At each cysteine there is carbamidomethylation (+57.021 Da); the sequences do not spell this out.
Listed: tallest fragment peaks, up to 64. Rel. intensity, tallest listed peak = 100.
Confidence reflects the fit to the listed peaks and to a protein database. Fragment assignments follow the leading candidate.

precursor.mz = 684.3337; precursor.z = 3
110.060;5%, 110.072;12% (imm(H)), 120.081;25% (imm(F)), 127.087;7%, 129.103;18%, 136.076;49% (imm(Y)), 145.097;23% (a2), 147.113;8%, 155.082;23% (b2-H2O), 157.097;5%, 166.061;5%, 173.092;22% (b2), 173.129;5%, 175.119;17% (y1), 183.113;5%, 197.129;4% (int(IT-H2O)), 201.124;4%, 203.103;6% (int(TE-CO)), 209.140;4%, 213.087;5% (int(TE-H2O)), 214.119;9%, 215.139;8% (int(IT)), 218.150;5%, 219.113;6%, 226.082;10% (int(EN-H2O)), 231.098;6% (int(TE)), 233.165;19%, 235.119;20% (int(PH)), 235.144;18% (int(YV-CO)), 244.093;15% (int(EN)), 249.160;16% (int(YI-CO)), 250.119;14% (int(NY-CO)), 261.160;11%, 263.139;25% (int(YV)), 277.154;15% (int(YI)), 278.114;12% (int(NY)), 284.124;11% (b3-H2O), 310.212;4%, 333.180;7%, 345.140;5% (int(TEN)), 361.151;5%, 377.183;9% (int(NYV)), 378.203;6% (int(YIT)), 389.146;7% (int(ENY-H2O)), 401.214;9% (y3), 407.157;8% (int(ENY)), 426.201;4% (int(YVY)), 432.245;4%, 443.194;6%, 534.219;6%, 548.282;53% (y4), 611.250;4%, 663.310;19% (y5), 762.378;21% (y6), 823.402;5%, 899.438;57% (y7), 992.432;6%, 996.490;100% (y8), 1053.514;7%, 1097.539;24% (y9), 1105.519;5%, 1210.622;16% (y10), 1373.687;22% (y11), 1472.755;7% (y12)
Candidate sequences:
* ATENYVYITPHVDFPER [99%]
Formula: C94H135N23O29; Calculated mass: 2049.9796 Da; Error: -0.2 ppm; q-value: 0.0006; From protein: Zinc finger protein 593 homolog (SFRICE_008974, A0A2H1VTP7); Species: Spodoptera frugiperda; Precursor neutral mass: 2049.979 Da; Order not shown by the fragments: A1-T2, E3-Y5, P15-E16

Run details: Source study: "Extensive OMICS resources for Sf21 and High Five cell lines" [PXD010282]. The study's record names Spodoptera frugiperda and Trichoplusia ni. The sample: strain: Sf21; material: cells; extract: tryptic peptides, high pH reversed-phase prefractionated; method: MaxQuant Andromeda peak list, HCD FTMS. Peptides were produced with trypsin as the protease. Note that fragments of known charge are reported as if singly charged.